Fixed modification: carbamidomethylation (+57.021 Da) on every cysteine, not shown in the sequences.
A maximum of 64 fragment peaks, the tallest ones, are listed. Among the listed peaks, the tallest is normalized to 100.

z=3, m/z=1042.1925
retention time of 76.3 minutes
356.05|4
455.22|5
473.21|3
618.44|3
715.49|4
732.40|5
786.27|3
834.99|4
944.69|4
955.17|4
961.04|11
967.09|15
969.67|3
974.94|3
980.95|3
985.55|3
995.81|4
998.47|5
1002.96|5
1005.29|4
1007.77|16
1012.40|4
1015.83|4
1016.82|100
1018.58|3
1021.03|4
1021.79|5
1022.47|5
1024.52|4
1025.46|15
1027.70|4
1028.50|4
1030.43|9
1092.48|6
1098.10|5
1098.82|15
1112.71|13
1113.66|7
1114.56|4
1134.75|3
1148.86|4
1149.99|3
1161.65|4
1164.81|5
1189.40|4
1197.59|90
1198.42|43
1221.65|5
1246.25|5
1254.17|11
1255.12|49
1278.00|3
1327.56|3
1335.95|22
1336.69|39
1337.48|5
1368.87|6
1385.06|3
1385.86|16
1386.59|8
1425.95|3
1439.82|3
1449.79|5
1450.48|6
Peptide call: NIQVYNPTPNSLDVRWDPAPGPVQQYR (0.90)
Modified residues: none
Molecular formula: C140H210N40O42
Species: Mus musculus
Neutral mass: 3123.556 Da
Residues whose order the peaks leave open: N1-Q3, N10-D13, V14-D17, P18-A19, P20-R27
Peak assignments:
- 944.69: y8
- 1112.71: y10
- 834.99: y14 2+
- 1098.10: y19 2+
- 1148.86: y20 2+
- 1197.59: y21 2+
- 1254.17: y22 2+
- 1335.95: y23 2+
- 356.05: b3
- 455.22: b4
- 618.44: b5
- 732.40: b6
- 1027.70: b9
- 1113.66: y10 13C

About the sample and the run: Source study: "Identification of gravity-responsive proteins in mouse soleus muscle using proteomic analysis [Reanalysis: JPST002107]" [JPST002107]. Species of origin: Mus musculus. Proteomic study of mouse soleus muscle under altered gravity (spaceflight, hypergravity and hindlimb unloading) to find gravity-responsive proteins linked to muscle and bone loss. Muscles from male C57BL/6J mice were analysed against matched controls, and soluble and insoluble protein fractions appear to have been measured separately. Conditions of this sample: strain: C57BL/6J; material: soleus muscle; treatment: hindlimb unloading. Protease: trypsin. Instrument | LTQ Orbitrap Elite. Fragment m/z values are accurate only to about 0.5.